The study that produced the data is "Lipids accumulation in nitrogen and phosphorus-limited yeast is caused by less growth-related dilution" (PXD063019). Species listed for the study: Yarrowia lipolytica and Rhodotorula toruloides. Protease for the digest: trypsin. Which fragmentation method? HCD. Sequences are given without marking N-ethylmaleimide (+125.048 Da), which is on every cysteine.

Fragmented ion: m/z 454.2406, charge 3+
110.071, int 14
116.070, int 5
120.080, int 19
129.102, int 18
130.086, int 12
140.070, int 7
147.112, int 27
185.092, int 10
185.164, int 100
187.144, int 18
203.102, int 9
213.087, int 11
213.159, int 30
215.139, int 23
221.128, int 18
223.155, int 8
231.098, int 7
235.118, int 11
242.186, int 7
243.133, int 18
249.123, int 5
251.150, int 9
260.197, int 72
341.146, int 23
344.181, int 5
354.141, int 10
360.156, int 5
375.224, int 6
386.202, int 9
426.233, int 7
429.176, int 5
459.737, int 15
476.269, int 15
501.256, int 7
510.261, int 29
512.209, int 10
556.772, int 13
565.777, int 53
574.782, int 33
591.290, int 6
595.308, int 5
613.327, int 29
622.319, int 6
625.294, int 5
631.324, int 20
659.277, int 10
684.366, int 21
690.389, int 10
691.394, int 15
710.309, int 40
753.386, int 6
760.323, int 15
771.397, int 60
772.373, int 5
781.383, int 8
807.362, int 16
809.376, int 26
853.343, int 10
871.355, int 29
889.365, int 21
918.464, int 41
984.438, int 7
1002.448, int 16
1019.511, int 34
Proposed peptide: VLETFSAHTDLK (prob. 99%)
PTMs: none
Theoretical neutral mass: 1359.7034 Da
Precursor error: -2.5 ppm
Share of listed intensity explained: 68%
Backbone bonds with an ion: 11 of 11
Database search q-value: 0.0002
Taxon: Rhodotorula toruloides
Assignments:
110.071,immonium H
120.080,immonium F
129.102,y1-H2O
130.086,y1-NH3
147.112,y1
185.164,a2
203.102,internal ET-CO
213.087,internal ET-H2O
213.159,b2
215.139,internal LE-CO
221.128,internal TF-CO
231.098,internal ET
242.186,y2-H2O
243.133,internal LE
249.123,internal TF
260.197,y2
344.181,internal LET
354.141,internal HTD
375.224,y3
386.202,y7^2+
459.737,y8^2+
476.269,y4
501.256,y9-H2O^2+
510.261,y9^2+
565.777,y10-H2O^2+
574.782,y10^2+
613.327,y5
622.319,y11-H2O^2+
631.324,y11^2+
684.366,y6
753.386,y7-H2O
771.397,y7
918.464,y8
1019.511,y9